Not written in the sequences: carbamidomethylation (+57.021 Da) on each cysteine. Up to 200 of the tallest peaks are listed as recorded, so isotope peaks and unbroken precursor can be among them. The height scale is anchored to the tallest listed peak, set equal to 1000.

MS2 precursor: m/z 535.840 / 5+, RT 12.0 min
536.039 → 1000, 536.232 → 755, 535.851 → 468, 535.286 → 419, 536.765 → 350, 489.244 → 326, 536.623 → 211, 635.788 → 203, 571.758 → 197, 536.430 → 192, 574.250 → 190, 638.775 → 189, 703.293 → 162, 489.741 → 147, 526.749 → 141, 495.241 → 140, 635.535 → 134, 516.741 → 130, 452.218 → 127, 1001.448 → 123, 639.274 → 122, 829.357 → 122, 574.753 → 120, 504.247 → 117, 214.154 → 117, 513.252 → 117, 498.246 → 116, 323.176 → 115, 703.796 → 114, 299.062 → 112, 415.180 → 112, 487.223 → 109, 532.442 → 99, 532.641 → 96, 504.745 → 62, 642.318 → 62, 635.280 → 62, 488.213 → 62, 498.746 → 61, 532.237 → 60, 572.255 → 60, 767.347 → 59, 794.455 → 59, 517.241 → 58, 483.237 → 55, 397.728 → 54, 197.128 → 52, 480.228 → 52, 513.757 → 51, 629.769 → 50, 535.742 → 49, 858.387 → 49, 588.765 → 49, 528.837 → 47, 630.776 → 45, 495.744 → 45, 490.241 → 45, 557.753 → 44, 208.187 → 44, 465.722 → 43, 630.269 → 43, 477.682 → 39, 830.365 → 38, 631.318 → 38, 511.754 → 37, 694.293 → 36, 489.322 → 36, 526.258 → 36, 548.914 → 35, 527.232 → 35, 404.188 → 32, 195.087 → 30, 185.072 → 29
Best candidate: HGEWRPSYEKEEDEEEGQRER
Assignment confidence: 0.90
Modifications: none
Molecular formula: C111H163N35O43
Calculated mass: 2674.1644 Da
Observed mass: 2674.164 Da
Explained peaks: 195.087 b2, 323.176 y5++, 452.218 y7++, 516.741 y8++, 517.241 y8++ iso1, 532.237 precursor-H2O^5, 532.442 precursor-NH3^5, 532.641 precursor-NH3^5 iso1, 571.758 b9++, 572.255 b9++ iso1, 574.250 y9++, 574.753 y9++ iso1, 629.769 y10-H2O++, 630.269 y10-H2O++ iso1, 630.776 y10-H2O++ iso2, 638.775 y10++, 639.274 y10++ iso1, 694.293 y11-H2O++, 703.293 y11++, 703.796 y11++ iso1, 767.347 y12++

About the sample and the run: Proteolytic enzyme: trypsin. Fragment spectra were generated by HCD and measured on Q Exactive HF.